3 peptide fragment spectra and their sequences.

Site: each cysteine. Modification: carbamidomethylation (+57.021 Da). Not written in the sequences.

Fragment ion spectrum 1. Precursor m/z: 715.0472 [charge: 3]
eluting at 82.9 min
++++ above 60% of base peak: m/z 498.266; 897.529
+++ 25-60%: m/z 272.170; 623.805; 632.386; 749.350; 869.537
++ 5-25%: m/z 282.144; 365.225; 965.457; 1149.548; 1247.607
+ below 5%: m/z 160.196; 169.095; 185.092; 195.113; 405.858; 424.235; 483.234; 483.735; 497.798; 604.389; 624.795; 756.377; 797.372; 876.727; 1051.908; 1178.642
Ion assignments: 272.17: y2, 498.27: y4, 797.37: y7, 965.46: y9, 483.23: y9 2+, 1149.55: y11, 623.81: y12 2+, 756.38: y15 2+, 632.39: b6, 365.23: b7 2+, 897.53: b9, 497.80: b10 2+, 604.39: a6, 869.54: a9, 169.10: AP internal, 185.09: PS internal, 195.11: PP internal, 282.14: PPS internal, 483.74: y9 2+ isotope
Proposed peptides: {"RPPPLAPPAPPSPASPDPEPR": "90%"}
Intensity explained: 88%; Bonds covered: 8 of 20

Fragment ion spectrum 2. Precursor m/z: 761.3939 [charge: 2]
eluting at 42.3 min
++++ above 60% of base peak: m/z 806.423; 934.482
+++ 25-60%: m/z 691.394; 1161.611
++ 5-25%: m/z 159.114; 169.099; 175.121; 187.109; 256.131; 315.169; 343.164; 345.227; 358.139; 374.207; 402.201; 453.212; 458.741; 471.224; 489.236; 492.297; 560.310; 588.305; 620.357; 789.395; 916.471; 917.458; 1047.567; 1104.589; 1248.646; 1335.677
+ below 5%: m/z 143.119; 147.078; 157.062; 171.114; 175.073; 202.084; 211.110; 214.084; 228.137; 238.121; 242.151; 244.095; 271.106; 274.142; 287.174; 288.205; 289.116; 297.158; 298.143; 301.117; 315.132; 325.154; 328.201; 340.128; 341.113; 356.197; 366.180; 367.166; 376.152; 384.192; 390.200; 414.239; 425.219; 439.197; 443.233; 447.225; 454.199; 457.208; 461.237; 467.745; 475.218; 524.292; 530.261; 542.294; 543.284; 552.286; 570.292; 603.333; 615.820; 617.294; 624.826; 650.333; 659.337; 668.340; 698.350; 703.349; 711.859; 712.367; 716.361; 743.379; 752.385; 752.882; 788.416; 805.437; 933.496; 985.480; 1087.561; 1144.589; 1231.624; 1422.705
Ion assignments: 175.12: y1, 288.21: y2, 345.23: y3, 492.30: y4, 620.36: y5, 691.39: y6, 806.42: y7, 934.48: y8, 467.75: y8 2+, 1047.57: y9, 524.29: y9 2+, 1104.59: y10, 1161.61: y11, 1248.65: y12, 624.83: y12 2+, 1335.68: y13, 668.34: y13 2+, 1422.71: y14, 711.86: y14 2+, 187.11: b2, 274.14: b3, 475.22: b6, 588.31: b7, 716.36: b8, 328.20: y3-NH3, 603.33: y5-NH3, 789.40: y7-NH3, 917.46: y8-NH3, 1087.56: y10-NH3, 1144.59: y11-NH3, 1231.62: y12-NH3, 615.82: y12-H2O 2+, 659.34: y13-H2O 2+, 703.35: y14-NH3 2+, 169.10: b2-H2O, 256.13: b3-H2O, 343.16: b4-H2O, 457.21: b6-H2O, 570.29: b7-H2O, 698.35: b8-H2O, 159.11: a2, 447.23: a6, 560.31: a7, 752.39: precursor-H2O 2+, 752.88: precursor-NH3 2+, 143.12: GL-CO internal, 147.08: SS-CO internal, 157.06: SS-H2O internal, 171.11: GL internal, 175.07: SS internal, 202.08: SGG internal, 228.14: GGL internal, 242.15: LQ internal, 244.10: QN[+0.9840] internal, 289.12: SSGG internal, 315.13: QN[+0.9840]A internal, 315.17: SGGL internal, 356.20: GGLQ internal
Proposed peptides: {"VSSSGGLQN[+0.9840]AQFGIR": "99%"}
Intensity explained: 81%; Bonds covered: 14 of 14

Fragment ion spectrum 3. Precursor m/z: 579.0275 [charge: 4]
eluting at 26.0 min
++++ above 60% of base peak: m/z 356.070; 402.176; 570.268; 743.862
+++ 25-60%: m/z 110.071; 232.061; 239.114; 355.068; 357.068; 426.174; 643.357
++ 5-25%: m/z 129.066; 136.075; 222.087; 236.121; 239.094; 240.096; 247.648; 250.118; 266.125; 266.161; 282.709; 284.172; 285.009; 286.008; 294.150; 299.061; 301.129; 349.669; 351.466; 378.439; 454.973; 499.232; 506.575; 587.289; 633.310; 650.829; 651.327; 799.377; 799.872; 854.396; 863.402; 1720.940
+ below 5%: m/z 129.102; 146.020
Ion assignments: 284.17: y2, 643.36: y5, 650.83: y10 2+, 743.86: y12 2+, 239.11: b2, 402.18: b3, 499.23: b4, 250.12: b4 2+, 570.27: b5, 349.67: b6 2+, 129.10: y1-H2O, 266.16: y2-H2O, 799.38: y13-NH3 2+, 863.40: y14-NH3 2+, 266.13: HQ internal, 301.13: HY internal, 110.07: imm H, 136.08: imm Y, 651.33: y10 2+ isotope, 799.87: y13-NH3 2+ isotope
Proposed peptides: {"THYPAQQGEYQTHQPVYHK at M+1": "90%"}
Intensity explained: 52%; Bonds covered: 9 of 18

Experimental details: The origin of the sample is Homo sapiens. Protease used: trypsin. How were the ions fragmented? By HCD.